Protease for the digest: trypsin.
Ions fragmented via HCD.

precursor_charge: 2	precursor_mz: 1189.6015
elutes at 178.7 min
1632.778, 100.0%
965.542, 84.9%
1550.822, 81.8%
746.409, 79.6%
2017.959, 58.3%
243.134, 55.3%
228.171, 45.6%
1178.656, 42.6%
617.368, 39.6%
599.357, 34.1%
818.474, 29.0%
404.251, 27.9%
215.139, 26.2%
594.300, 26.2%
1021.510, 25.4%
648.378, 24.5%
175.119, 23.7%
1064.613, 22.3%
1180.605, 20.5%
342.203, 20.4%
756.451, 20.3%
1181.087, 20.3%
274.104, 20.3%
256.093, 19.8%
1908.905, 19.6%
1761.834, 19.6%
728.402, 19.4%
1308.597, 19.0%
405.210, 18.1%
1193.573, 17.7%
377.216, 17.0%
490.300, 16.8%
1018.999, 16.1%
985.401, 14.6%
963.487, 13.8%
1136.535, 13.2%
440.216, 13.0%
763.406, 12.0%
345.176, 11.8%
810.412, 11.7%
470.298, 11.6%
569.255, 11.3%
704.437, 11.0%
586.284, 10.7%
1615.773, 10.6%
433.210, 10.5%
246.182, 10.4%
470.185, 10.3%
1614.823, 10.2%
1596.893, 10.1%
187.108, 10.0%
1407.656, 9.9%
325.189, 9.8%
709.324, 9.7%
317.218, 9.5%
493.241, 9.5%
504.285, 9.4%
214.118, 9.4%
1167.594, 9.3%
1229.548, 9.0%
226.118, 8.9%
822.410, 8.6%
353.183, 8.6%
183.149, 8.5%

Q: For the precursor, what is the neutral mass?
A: Evaluating 2 × (m/z − 1.00728) gives 2377.188 Da.

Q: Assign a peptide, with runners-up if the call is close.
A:
* EIVKFEPQVDTEAEDMISAVK	0.99

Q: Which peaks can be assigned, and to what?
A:
* 246.182 = y2
* 317.218 = y3
* 404.251 = y4
* 648.378 = y6
* 763.406 = y7
* 963.487 = y9
* 1193.573 = y11
* 1308.597 = y12
* 1407.656 = y13
* 1632.778 = y15
* 1761.834 = y16
* 1908.905 = y17
* 1018.999 = y18(2+)
* 243.134 = b2
* 342.203 = b3
* 470.298 = b4
* 617.368 = b5
* 746.409 = b6
* 1615.773 = b14
* 228.171 = y2-H2O
* 599.357 = b5-H2O
* 728.402 = b6-H2O
* 1167.594 = b10-H2O
* 215.139 = a2
* 1180.605 = parent-H2O(2+)
* 1181.087 = parent-NH3(2+)
* 226.118 = internal-PQ
* 325.189 = internal-PQV
* 440.216 = internal-PQVD
* 504.285 = internal-VKFE

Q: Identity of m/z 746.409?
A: Ion b6 is the peak at m/z 746.409: the first 6 residues (EIVKFE), charge 1+.